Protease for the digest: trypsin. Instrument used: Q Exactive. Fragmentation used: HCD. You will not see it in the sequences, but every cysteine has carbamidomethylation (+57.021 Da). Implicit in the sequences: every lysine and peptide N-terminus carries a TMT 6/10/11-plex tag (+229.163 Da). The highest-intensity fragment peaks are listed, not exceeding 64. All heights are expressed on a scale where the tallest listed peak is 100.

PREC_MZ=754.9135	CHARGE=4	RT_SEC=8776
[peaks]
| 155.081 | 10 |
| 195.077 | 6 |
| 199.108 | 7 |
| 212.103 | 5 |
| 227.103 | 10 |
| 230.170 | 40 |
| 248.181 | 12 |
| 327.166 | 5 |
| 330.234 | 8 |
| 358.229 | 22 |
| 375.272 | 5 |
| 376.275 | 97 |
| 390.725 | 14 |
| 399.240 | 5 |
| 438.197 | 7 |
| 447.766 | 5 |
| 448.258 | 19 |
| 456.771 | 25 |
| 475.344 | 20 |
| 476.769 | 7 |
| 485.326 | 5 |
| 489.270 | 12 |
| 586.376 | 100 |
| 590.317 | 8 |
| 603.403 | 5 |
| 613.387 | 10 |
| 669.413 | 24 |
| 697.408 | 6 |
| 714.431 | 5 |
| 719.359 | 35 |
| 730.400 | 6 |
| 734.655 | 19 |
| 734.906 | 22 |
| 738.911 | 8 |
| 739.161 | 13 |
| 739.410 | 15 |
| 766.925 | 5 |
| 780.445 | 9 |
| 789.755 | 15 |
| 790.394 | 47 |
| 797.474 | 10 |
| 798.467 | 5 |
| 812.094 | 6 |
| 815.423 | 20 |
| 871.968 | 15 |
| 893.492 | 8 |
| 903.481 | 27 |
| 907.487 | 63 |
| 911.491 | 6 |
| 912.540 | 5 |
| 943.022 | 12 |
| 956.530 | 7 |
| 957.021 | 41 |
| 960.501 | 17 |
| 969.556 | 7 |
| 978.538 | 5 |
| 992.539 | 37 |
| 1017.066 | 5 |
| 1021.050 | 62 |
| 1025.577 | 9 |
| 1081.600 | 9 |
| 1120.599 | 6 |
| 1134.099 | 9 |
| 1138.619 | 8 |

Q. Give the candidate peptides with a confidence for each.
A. QMTEAIGPSTIRDLAVAGPEM(ox)QVK
Confidence in the match: firm

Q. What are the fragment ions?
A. {"internal GP": 155.081, "internal PE-CO": 199.108, "internal PE": 227.103, "whole tag": 230.170, "a1+": 330.234, "b1+": 358.229, "y1+": 376.275, "y2+": 475.344, "b2+": 489.270, "y3-NH3+": 586.376, "b3+": 590.317, "y3+": 603.403, "b4+": 719.359, "prec-CH4SO++++": 738.911, "prec-CH4SO++++ iso1": 739.161, "prec-CH4SO++++ iso2": 739.410, "b5+": 790.394, "b13++": 815.423, "b14++": 871.968, "b6+": 903.481, "b15++": 907.487, "y6-CH4SO+": 912.540, "b16++": 957.021, "b7+": 960.501, "y7-CH4SO+": 969.556, "b17++": 992.539, "b18++": 1021.050, "b20++": 1134.099}

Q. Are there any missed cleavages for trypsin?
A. missed=1; after R12.